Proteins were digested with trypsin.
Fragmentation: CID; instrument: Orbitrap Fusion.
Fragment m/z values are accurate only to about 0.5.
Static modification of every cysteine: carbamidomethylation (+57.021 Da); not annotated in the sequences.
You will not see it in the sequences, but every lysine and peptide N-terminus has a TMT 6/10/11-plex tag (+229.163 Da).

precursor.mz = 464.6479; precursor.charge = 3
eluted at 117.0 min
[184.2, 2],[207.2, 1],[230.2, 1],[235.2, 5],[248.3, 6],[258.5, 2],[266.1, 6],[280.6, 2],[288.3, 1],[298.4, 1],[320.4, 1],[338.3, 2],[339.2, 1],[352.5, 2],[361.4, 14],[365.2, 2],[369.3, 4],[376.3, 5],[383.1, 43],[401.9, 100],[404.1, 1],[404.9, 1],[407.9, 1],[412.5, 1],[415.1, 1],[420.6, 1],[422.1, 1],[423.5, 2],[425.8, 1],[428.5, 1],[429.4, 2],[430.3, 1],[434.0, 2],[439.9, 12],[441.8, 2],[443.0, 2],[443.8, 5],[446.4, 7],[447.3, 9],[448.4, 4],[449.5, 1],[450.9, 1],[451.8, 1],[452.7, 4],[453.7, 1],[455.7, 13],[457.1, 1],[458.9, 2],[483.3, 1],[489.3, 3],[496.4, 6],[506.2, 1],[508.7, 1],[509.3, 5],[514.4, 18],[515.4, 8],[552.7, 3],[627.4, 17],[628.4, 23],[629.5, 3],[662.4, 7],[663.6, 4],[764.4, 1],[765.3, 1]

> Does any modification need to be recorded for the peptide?
No, there is none to report.

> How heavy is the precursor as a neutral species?
The value is 1390.922 Da, the product of (m/z − 1.00728) and 3.

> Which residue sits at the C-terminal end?
R = arginine.

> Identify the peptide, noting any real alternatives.
TALLHLLLLR (prob. 99%)

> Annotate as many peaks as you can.
383.1 -> y6 2+ or b5 2+ | 628.4 -> b4 | 514.4 -> y4 | 627.4 -> y5 | 439.9 -> b6 2+ | 629.5 -> b4 isotope